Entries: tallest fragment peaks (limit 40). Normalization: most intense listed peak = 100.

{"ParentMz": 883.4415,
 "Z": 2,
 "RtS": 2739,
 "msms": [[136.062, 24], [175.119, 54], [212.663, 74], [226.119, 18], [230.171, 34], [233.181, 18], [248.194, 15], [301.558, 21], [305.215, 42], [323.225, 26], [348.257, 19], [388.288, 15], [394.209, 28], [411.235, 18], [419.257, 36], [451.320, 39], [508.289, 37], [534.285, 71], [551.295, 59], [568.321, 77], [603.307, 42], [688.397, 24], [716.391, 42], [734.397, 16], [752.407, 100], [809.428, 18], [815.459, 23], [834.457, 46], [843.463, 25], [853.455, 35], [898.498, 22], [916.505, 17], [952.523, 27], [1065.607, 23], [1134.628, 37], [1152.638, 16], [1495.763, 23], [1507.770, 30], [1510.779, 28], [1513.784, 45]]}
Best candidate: [+304.2071]-NDS[+79.9663]IVTPSPPQAR, probability 99%
PTMs: a TMTpro tag on the N-terminus and phosphorylation on S3
Elemental formula: C66[13C]7H122N19[15N]2O27P
Monoisotopic mass: 1764.8732 Da
Mass error: -2.7 ppm
Order not fixed by the main ion series: P7-S8, P9-A12
Fragment ions:
- 175.119: y1
- 226.119: PQ internal
- 305.215: cleaved tag
- 394.209: PPQA internal
- 419.257: b1
- 534.285: b2
- 551.295: y5-17
- 568.321: y5
- 603.307: b3-98
- 716.391: b4-98
- 734.397: y7-18
- 752.407: y7
- 815.459: b5-98
- 834.457: p-98^2
- 853.455: y8
- 916.505: b6-98
- 952.523: y9
- 1065.607: y10
- 1134.628: y11-98

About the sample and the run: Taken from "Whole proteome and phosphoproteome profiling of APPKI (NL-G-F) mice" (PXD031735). The sample originates from Mus musculus. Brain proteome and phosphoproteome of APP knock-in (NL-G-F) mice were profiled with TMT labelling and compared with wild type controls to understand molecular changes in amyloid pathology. Sample details: material: brain. The protease used was trypsin. Fragmentation was carried out by HCD, with Q Exactive HF as the instrument.